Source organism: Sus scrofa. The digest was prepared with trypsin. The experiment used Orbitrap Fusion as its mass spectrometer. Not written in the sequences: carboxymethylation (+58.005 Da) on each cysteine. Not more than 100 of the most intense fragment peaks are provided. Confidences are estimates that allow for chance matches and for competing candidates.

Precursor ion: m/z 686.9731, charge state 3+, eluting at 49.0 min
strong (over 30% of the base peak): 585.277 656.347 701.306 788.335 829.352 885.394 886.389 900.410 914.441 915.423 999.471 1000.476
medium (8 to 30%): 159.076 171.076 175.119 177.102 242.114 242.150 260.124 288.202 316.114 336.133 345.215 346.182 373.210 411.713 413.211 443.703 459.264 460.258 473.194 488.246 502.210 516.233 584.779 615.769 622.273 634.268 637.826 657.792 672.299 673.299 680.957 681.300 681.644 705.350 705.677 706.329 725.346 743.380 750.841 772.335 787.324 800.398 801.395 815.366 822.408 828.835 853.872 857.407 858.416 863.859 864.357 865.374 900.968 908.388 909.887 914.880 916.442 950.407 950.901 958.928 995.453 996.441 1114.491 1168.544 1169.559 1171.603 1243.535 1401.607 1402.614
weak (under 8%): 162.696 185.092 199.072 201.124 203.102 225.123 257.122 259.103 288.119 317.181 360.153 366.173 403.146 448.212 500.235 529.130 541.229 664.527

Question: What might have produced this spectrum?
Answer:
1. AATGEEVSAEDLGGADLHCR, high, 99%

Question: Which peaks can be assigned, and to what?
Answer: 886.389: y8+, 701.306: y5+, 1000.476: y9+ iso1, 999.471: y9+, 829.352: y7+, 908.388: y17++, 1114.491: y10+, 750.841: y14++, 950.901: y18-NH3++ iso1, 681.300: precursor-NH3+++, 1243.535: y11+, 1402.614: y13+ iso1, 950.407: y18-NH3++, 958.928: y18++, 175.119: y1+, 336.133: y2+, 815.366: y15++, 772.335: y6+, 622.273: y11++, 657.792: y12++, 443.703: y8++, 1401.607: y13+, 316.114: internal GEE, 473.194: y3+, 500.235: y9++, 541.229: b6-H2O+, 403.146: internal SAED, 288.119: internal TGE

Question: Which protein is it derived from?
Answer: Methylcrotonoyl-CoA carboxylase beta chain, mitochondrial (MCCC2, A0A8D1L482), residues 249 to 268 (other genes whose proteins hold it: 22).

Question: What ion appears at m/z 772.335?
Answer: At m/z 772.335: y6+, corresponding to the last 6 residues (ADLHCR), charge 1+.

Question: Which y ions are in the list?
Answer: y1, y2, y3, y5, y6, y7, y8, y9, y10, y11, y12, y13, y14, y15, y17 and y18.